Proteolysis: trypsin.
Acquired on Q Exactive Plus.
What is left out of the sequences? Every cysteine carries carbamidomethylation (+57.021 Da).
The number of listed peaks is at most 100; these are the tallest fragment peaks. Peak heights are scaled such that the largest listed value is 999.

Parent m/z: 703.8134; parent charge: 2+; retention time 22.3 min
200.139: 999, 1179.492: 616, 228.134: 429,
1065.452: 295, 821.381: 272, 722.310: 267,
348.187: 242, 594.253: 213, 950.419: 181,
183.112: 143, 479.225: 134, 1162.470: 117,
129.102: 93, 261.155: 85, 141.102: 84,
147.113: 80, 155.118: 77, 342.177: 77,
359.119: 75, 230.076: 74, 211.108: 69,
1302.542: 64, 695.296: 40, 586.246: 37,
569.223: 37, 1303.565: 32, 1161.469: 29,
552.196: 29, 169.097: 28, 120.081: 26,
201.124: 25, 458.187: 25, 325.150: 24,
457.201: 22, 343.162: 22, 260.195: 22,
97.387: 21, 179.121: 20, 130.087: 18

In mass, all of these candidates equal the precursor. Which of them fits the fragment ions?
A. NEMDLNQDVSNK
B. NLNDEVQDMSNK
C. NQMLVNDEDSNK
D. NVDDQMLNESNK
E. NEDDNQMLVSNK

B, which is NLNDEVQDMSNK. b and y ions that find a matching peak: 3 for A, 14 for B, 3 for C, 3 for D and 4 for E.

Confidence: almost certain, 99%
Peak annotations: 129.10 [y1-H2O], 130.09 [y1-NH3], 147.11 [y1], 200.14 [a2], 211.11 [b2-NH3], 228.13 [b2], 230.08 [internal-ND], 261.16 [y2], 325.15 [b3-NH3], 342.18 [b3], 343.16 [internal-LND], 348.19 [y3], 359.12 [internal-NDE], 457.20 [b4], 458.19 [internal-NDEV], 479.23 [y4], 569.22 [b5-NH3], 586.25 [b5], 594.25 [y5], 695.30 [prec-NH3^2], 722.31 [y6], 821.38 [y7], 950.42 [y8], 1065.45 [y9], 1161.47 [y10-H2O], 1162.47 [y10-NH3], 1179.49 [y10]